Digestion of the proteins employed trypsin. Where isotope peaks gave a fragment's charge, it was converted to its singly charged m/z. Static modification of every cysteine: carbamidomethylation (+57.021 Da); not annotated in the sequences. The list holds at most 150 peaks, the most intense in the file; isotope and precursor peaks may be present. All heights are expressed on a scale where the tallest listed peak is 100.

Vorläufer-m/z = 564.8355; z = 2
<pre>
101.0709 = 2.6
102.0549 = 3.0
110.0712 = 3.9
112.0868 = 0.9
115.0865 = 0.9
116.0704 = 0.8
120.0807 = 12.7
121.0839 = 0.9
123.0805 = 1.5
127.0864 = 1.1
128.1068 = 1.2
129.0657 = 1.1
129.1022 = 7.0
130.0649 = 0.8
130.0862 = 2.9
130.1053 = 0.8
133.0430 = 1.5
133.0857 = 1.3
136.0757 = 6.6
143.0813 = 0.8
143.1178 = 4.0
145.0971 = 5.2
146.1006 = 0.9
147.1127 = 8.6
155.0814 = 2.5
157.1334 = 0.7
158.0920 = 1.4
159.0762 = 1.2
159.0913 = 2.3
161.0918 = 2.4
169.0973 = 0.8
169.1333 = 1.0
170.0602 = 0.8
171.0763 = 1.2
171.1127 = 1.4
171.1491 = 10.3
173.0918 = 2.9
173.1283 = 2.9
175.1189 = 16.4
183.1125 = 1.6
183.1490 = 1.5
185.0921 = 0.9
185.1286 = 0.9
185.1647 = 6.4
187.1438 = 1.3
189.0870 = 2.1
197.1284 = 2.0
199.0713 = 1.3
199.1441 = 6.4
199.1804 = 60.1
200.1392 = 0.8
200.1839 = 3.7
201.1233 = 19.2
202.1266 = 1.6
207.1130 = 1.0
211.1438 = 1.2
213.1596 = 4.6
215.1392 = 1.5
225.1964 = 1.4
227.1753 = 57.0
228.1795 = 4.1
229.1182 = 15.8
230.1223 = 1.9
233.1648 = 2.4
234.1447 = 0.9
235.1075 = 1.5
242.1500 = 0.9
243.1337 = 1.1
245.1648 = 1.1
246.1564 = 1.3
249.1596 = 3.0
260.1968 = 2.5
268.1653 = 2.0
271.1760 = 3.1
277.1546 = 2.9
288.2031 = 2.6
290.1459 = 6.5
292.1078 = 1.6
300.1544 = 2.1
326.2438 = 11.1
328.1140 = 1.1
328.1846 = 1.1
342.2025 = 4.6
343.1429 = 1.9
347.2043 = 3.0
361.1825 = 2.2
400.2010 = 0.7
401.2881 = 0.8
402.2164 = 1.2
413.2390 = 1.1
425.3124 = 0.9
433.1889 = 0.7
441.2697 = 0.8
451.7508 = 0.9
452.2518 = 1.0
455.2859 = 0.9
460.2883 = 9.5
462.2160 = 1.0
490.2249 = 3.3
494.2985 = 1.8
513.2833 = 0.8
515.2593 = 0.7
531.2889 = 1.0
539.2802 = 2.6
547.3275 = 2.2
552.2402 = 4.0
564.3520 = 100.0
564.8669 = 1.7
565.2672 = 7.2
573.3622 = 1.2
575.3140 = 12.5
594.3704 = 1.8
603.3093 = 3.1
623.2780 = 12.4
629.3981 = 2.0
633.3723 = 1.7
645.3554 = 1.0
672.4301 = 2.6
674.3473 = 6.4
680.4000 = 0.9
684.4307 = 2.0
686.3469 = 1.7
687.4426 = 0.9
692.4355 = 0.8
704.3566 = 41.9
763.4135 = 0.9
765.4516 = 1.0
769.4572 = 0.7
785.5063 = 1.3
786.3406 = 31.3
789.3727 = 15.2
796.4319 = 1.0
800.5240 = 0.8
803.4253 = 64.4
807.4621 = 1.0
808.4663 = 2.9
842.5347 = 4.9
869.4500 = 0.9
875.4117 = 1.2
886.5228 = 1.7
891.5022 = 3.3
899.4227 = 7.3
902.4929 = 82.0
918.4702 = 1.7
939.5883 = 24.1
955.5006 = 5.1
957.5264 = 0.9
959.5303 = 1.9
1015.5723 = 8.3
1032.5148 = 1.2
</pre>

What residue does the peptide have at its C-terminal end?
Arginine [R].

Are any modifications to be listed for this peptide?
No, nothing to report.

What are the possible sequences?
LLVVEDLTAR, near certain

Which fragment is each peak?
175.12 → y1
246.16 → y2
347.20 → y3
460.29 → y4
575.31 → y5
704.36 → y6
803.43 → y7
402.22 → y7(2+)
902.49 → y8
451.75 → y8(2+)
1015.57 → y9
227.18 → b2
326.24 → b3
425.31 → b4
158.09 → y1-NH3
686.35 → y6-H2O
199.18 → a2
145.10 → TA-CO internal
155.08 → TA-H2O internal
171.15 → VV-CO internal
173.09 → TA internal
185.16 → LV-CO internal
187.14 → LT-CO internal
197.13 → LT-H2O internal
199.14 → VV internal
201.12 → VE-CO internal
213.16 → LV internal
215.14 → LT internal
229.12 → VE internal
328.18 → VVE internal
441.27 → LVVE internal
102.05 → immonium E
112.09 → immonium R-NH3
146.10 → TA-CO internal+i
200.18 → a2+i
202.13 → VE-CO internal+i
228.18 → b2+i
230.12 → VE internal+i
452.25 → y8(2+)+i

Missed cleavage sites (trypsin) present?
There are none.

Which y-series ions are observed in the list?
y1, y2, y3, y4, y5, y6, y7, y8 and y9.

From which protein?
UPF0235 protein At5g63440 isoform X1 (LOC104246067, A0A1U7YMN1, Nicotiana sylvestris), residues 211 to 220 (not unique: other genes encoding it, 1).